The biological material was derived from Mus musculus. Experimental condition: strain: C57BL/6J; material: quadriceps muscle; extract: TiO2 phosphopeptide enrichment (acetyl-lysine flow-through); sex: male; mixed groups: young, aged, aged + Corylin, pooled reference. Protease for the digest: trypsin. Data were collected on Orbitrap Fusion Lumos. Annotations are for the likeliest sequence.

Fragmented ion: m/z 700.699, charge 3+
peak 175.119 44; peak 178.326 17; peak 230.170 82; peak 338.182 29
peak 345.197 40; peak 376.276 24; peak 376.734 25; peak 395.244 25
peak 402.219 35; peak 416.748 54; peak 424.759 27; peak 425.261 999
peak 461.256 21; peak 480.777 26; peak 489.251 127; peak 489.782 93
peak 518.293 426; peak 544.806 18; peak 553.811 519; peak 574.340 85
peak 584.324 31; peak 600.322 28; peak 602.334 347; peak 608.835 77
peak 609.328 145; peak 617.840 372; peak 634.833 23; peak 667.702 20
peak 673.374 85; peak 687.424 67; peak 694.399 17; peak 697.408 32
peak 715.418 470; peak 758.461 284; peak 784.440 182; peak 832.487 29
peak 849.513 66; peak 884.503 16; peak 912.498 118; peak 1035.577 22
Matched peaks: 175.119 = y1, 230.170 = cleaved tag, 338.182 = y2, 345.197 = b1, 376.734 = y4 2+, 402.219 = b2, 416.748 = y5-NH3 2+, 425.261 = y5 2+, 461.256 = a3, 480.777 = y6-H2O 2+, 489.251 = b3, 489.782 = y6 2+, 518.293 = y7 2+, 544.806 = y8-H2O 2+, 553.811 = y8 2+, 574.340 = a4, 584.324 = b4-H2O, 602.334 = b4, 608.835 = y9-H2O 2+, 609.328 = y9-NH3 2+, 617.840 = y9 2+, 687.424 = a5, 697.408 = b5-H2O, 715.418 = b5, 832.487 = y5-NH3, 849.513 = y5, 1035.577 = y7
Assignment: [TMT6plex]-DGSLIC[Trioxidation]QAGEPGK[TMT6plex]YR - probable
Chemical formula: C83[13C]8H148N22[15N]2O30S | Calculated monoisotopic mass: 2099.0723 Da | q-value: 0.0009 | Protein: Myomesin 2 (Myom2, Q14BI5) | Protein's organism: Mus musculus | Residues whose order the peaks leave open: G12-K13